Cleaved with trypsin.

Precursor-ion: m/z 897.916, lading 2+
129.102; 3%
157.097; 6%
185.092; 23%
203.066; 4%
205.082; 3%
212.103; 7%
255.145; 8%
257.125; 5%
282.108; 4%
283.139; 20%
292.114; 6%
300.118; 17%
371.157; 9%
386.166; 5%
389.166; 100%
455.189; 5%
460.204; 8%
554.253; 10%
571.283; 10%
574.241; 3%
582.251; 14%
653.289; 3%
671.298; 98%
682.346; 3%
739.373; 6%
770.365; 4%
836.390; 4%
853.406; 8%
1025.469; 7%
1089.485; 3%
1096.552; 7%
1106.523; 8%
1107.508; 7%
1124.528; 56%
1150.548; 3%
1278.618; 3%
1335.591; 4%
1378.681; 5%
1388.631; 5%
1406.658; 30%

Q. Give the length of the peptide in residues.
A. 19 residues.

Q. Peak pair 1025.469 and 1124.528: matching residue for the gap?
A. The gap comes to 99.059. The residue that fits is valine (V), residue mass 99.068.

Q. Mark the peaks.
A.
  205.082 y2 +DA
  292.114 y3 +S
  389.166 y4 +P
  460.204 y5 +A
  574.241 y7 +GG
  671.298 y8 +P
  770.365 y9 +V
  257.125 b3 +AGQ
  386.166 b4 +E
  571.283 b6 +GK
  1025.469 b10
  1124.528 b11 +V
  1278.618 b13 +PG
  1406.658 b15 +GA
  371.157 y4-H2O
  653.289 y8-H2O
  554.253 b6-NH3
  1106.523 b11-H2O
  1107.508 b11-NH3
  157.097 PS-CO internal
  185.092 PS internal
  203.066 SD internal
  212.103 PN internal
  282.108 PSD-H2O internal
  283.139 PGGA internal
  300.118 PSD internal
  455.189 PNDQ internal

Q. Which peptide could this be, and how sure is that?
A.
* AGQEGKPNDQVPGGAPSDA (99%)

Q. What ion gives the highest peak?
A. The peak at m/z 389.166 belongs to y4, i.e. the last 4 residues (PSDA), charge 1+.